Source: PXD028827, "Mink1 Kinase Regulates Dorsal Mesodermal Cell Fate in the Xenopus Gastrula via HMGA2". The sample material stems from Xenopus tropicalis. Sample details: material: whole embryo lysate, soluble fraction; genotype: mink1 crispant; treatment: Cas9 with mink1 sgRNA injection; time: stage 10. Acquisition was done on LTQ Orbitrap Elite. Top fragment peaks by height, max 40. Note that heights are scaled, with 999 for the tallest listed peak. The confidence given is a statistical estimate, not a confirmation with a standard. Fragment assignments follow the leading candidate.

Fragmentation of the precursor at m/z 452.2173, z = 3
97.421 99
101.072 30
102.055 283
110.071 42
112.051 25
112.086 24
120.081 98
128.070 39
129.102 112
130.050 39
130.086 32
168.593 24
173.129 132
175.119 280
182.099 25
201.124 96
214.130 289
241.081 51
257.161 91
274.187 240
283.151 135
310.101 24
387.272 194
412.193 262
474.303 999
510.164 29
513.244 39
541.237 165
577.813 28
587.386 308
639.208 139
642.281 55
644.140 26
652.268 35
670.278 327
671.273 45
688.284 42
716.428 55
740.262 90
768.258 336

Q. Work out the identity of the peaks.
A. 102.055 imm E, 112.086 imm R-NH3, 173.129 internal-IS-CO, 175.119 y1, 201.124 internal-IS, 214.130 b2, 257.161 y2-NH3, 274.187 y2, 283.151 b3-H3PO4, 387.272 y3, 412.193 b4-H3PO4, 474.303 y4, 510.164 b4, 541.237 b9^2, 587.386 y5, 639.208 b5, 670.278 b6-H3PO4, 671.273 b6-H3PO4 iso1, 716.428 y6, 740.262 a6, 768.258 b6

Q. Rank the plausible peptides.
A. RGS(ph)EEEISLVR, very strong

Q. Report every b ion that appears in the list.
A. b2, b4, b5, b6 and b9.

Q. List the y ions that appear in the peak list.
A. y1, y2, y3, y4, y5 and y6.

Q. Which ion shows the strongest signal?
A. For m/z 474.303, the assignment is y4: the last 4 residues (SLVR), charge 1+.